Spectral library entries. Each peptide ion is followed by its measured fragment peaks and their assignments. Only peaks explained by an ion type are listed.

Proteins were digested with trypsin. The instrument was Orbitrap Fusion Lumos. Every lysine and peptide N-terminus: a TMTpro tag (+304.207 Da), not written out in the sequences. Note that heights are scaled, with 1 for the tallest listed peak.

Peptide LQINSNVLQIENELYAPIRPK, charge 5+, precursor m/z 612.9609
(305.215,0.34) <tag ion>, (418.299,0.70) <b1+>, (451.318,0.17) <y1+>, (457.808,0.36) <y5++>, (493.326,0.45) <y6++>, (546.357,0.78) <b2+>, (548.374,0.11) <y2+>, (574.858,1.00) <y7++>,
(631.400,0.33) <y8++>, (659.444,0.25) <b3+>, (752.944,0.37) <y10++>, (773.489,0.10) <b4+>, (817.466,0.21) <y11++>, (817.967,0.24) <y11++ M+1>, (865.499,0.10) <y12-NH3++>, (873.997,0.11) <y12++>,
(914.608,0.08) <y5+>, (929.508,0.11) <y13-NH3++>, (974.564,0.14) <b6+>, (985.651,0.08) <y6+>, (994.566,0.09) <y14++>, (1073.633,0.11) <b7+>
Match confidence: 0.99

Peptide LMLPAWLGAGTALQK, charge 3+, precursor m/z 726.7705
(159.091,0.45) <immonium W>, (169.097,0.03) <internal PA>, (212.103,0.04) <internal AGT-H2O>, (230.114,0.02) <internal AGT>, (242.149,0.02) <internal LQ>, (281.681,0.02) <y2-NH3++>, (305.214,0.04) <tag ion>, (346.736,0.02) <y3++>,
(355.176,0.10) <internal PAW>, (357.192,0.04) <internal WLG>, (418.299,0.10) <b1+>, (451.320,0.39) <y1+>, (468.261,0.02) <internal LPAW>, (549.339,0.23) <b2+>, (561.369,0.04) <y2-H2O+>, (562.352,0.15) <y2-NH3+>,
(579.379,0.38) <y2+>, (634.427,0.04) <a3+>, (662.423,0.82) <b3+>, (692.463,0.34) <y3+>, (759.479,0.03) <b4+>, (763.500,0.17) <y4+>, (802.518,0.04) <a5+>, (830.513,1.00) <b5+>,
(864.547,0.06) <y5+>, (903.558,0.03) <y6-H2O+>, (921.568,0.11) <y6+>, (974.597,0.01) <y7-H2O+>, (988.598,0.08) <a6+>, (992.604,0.03) <y7+>, (1016.592,0.27) <b6+>, (1031.617,0.06) <y8-H2O+>,
(1049.628,0.10) <y8+>, (1129.677,0.09) <b7+>, (1162.713,0.01) <y9+>, (1186.697,0.04) <b8+>, (1257.733,0.02) <b9+>, (1314.753,0.01) <b10+>
Match confidence: 0.99